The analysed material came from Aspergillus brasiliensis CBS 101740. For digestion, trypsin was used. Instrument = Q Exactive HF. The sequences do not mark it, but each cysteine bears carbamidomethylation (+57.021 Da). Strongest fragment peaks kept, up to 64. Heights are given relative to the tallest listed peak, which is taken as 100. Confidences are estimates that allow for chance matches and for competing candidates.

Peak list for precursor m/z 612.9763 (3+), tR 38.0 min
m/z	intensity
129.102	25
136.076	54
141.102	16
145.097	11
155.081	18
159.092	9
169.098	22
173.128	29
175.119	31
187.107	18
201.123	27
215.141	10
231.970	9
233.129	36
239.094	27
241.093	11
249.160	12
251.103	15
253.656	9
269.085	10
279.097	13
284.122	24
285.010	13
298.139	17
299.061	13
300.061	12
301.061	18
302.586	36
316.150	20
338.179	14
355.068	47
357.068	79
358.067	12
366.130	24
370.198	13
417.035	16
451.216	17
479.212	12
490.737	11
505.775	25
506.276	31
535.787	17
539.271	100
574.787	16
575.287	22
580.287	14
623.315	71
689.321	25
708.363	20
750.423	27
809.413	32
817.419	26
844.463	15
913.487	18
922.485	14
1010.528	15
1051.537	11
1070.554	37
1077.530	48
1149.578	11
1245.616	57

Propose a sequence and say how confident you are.
LSDYIPAPYKNEEAAR
Confidence in the match: very high, 99%
Other possibilities: none close

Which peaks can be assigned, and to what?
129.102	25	?
136.076	54	imm. Y
141.102	16	?
145.097	11	?
155.081	18	?
159.092	9	?
169.098	22	?
173.128	29	a2
175.119	31	y1
187.107	18	?
201.123	27	b2
215.141	10	?
231.970	9	?
233.129	36	?
239.094	27	?
241.093	11	?
249.160	12	?
251.103	15	?
253.656	9	?
269.085	10	?
279.097	13	?
284.122	24	?
285.010	13	?
298.139	17	b3-H2O
299.061	13	?
300.061	12	?
301.061	18	?
302.586	36	?
316.150	20	b3
338.179	14	?
355.068	47	?
357.068	79	?
358.067	12	?
366.130	24	int(SDY)
370.198	13	?
417.035	16	?
451.216	17	a4
479.212	12	b4
490.737	11	y8 2+
505.775	25	?
506.276	31	?
535.787	17	?
539.271	100	y9 2+
574.787	16	y10 2+
575.287	22	y10 2+ 13C
580.287	14	?
623.315	71	y11 2+
689.321	25	y6
708.363	20	?
750.423	27	?
809.413	32	?
817.419	26	y7
844.463	15	?
913.487	18	?
922.485	14	?
1010.528	15	?
1051.537	11	?
1070.554	37	?
1077.530	48	y9
1149.578	11	?
1245.616	57	y11

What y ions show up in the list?
y1, y6, y7, y8, y9, y10 and y11.

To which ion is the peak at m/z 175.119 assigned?
Peak m/z 175.119 -> y1: the last residue (R), charge 1+.

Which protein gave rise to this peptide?
quinol--cytochrome-c reductase (ASPBRDRAFT_40102, A0A1L9UTA2), residues 33 to 48.